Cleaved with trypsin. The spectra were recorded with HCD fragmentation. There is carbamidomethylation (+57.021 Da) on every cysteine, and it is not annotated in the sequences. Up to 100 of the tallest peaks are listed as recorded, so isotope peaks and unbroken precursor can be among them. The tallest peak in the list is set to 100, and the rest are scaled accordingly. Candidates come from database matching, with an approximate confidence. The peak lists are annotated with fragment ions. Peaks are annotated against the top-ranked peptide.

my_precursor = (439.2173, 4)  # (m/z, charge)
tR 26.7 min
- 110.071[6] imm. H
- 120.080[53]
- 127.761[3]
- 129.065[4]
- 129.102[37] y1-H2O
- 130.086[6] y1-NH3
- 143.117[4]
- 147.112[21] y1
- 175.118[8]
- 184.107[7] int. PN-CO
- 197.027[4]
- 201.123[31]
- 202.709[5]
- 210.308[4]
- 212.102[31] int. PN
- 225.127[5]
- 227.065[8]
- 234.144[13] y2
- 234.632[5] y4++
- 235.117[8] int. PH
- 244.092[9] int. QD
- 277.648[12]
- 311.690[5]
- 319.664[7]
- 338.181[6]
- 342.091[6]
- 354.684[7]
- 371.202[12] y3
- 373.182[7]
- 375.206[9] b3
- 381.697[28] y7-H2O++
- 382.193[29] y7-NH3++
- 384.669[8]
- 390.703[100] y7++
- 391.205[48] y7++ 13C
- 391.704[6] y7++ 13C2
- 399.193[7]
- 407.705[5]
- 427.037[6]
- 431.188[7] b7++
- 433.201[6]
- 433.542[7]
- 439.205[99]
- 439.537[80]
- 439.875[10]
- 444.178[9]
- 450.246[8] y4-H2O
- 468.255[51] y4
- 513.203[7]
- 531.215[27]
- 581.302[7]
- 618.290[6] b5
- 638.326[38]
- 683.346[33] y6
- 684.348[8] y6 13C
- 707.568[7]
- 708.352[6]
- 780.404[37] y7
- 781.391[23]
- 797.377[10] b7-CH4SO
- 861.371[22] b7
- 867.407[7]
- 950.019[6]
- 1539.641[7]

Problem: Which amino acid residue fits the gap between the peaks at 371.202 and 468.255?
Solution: It works out to 97.053, which fits proline (P) (residue mass 97.053).

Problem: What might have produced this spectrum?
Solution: M[+15.9949]KVQDQDLPNTPHSK
Match probability: 99%